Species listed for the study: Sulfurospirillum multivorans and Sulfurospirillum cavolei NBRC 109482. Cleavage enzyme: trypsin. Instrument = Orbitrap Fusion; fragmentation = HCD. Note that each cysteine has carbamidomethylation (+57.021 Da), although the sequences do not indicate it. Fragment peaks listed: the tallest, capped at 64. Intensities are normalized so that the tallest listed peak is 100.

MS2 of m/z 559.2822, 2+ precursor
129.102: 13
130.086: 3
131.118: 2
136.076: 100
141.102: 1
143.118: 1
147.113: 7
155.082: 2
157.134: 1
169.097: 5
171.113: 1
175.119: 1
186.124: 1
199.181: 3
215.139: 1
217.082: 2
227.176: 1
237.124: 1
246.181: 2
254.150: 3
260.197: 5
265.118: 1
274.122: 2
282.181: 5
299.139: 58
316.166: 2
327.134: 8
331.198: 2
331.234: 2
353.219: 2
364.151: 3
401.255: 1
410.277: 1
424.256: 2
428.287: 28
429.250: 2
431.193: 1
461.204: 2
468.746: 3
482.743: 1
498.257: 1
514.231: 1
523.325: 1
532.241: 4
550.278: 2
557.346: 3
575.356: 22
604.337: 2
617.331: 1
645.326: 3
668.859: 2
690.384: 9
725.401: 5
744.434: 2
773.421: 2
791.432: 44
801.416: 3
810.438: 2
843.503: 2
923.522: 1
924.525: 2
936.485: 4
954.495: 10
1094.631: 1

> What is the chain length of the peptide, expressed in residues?
9 residues long.

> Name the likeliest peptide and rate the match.
YYTDFPALK, firm, 99%

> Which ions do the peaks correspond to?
[(129.102, "y_1-H2O"), (130.086, "y_1-NH3"), (136.076, "Imm-Y"), (141.102, "internal-PA-CO"), (147.113, "y_1"), (169.097, "internal-PA"), (217.082, "internal-TD"), (237.124, "internal-YT-CO"), (260.197, "y_2"), (265.118, "internal-YT"), (282.181, "internal-PAL"), (299.139, "a_2"), (316.166, "internal-FPA"), (327.134, "b_2"), (331.234, "y_3"), (364.151, "internal-TDF"), (410.277, "y_4-H2O"), (428.287, "y_4"), (429.250, "internal-FPAL"), (431.193, "internal-DFPA"), (461.204, "internal-TDFP"), (468.746, "y_8-H2O 2+"), (550.278, "precursor-H2O 2+"), (575.356, "y_5"), (690.384, "y_6"), (773.421, "y_7-H2O"), (791.432, "y_7"), (936.485, "y_8-H2O"), (954.495, "y_8")]